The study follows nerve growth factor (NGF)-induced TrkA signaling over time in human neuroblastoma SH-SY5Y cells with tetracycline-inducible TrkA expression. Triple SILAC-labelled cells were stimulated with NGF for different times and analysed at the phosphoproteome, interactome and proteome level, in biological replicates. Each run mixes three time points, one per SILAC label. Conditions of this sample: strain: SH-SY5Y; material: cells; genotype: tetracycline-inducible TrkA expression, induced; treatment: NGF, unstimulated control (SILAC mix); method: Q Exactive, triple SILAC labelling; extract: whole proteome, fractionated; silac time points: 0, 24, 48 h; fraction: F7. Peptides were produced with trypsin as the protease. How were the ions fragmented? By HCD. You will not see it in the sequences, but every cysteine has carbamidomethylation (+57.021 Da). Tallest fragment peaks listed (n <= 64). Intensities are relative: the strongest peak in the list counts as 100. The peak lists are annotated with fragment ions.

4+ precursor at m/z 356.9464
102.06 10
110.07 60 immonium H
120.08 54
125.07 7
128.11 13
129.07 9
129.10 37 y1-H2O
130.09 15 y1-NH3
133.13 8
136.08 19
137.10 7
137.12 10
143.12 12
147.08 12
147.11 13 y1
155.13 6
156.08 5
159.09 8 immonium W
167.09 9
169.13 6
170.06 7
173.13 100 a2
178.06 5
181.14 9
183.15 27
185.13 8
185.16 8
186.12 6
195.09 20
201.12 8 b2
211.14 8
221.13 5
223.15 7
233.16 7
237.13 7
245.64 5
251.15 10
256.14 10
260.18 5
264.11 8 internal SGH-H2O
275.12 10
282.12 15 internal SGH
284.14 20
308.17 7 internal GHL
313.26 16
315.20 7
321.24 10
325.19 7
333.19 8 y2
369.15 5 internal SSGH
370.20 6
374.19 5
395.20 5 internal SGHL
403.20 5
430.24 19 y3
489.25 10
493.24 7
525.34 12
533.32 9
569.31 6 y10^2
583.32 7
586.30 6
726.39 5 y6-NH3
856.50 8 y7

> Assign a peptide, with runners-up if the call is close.
SLSSGHLQGKPWK
Est. probability: 0.99
Next best: -

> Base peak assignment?
That peak, m/z 173.13, is a2: the first 2 residues (SL), charge 1+, minus CO.